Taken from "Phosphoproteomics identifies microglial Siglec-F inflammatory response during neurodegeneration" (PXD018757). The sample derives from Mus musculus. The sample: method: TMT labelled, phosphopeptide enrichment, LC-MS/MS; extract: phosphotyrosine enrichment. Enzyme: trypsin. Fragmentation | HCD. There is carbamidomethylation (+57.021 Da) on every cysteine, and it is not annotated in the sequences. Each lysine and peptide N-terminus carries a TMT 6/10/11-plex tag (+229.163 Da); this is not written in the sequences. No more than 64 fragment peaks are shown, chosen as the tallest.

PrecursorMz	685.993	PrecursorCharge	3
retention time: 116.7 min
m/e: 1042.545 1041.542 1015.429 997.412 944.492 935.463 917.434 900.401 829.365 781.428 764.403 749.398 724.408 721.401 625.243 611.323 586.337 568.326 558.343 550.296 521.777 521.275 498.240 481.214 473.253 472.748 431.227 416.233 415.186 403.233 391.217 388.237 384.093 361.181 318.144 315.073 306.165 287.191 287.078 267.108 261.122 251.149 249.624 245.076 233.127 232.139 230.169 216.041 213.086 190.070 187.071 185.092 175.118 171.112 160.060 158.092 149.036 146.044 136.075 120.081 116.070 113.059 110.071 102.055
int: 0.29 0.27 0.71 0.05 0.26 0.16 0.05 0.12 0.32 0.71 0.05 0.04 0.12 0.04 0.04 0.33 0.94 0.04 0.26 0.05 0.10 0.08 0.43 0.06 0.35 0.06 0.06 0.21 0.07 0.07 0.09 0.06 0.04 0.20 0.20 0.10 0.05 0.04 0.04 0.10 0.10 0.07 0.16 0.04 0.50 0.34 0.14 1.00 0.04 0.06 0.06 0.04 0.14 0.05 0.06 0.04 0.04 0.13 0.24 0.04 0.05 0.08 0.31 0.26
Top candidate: GEGLY(ph)ADPYGLLHEGR
Reliability: confident
Close rivals: none in contention
Mods: phosphorylation on Y5 | Elemental formula: C86[13C]4H136N22[15N]O30P | Intensity explained: 91% | Bonds covered: 15 of 15 | Species: Mus musculus | Precursor neutral mass: 2054.957 Da | Residues whose order the peaks leave open: none
Peak identities: 175.118 [y1] | 232.139 [y2] | 361.181 [y3] | 498.240 [y4] | 249.624 [y4^2] | 611.323 [y5] | 306.165 [y5^2] | 724.408 [y6] | 781.428 [y7] | 391.217 [y7^2] | 944.492 [y8] | 472.748 [y8^2] | 1041.542 [y9] | 521.275 [y9^2] | 287.191 [b1] | 416.233 [b2] | 473.253 [b3] | 586.337 [b4] | 829.365 [b5] | 900.401 [b6] | 1015.429 [b7] | 158.092 [y1-NH3] | 481.214 [y4-NH3] | 764.403 [y7-NH3] | 568.326 [b4-H2O] | 997.412 [b7-H2O] | 388.237 [a2] | 558.343 [a4] | 171.112 [internal GL] | 185.092 [internal DP-CO] | 187.071 [internal EG] | 213.086 [internal DP] | 233.127 [internal PY-CO] | 251.149 [internal LH] | 261.122 [internal PY] | 267.108 [internal HE] | 287.078 [internal Y(ph)A-CO] | 315.073 [internal Y(ph)A] | 318.144 [internal PYG] | 431.227 [internal PYGL] | 102.055 [Imm-E] | 110.071 [Imm-H] | 136.075 [Imm-Y] | 216.041 [Imm-Y(ph)] | 230.169 [whole tag] | 521.777 [y9^2+i] | 1042.545 [y9+i]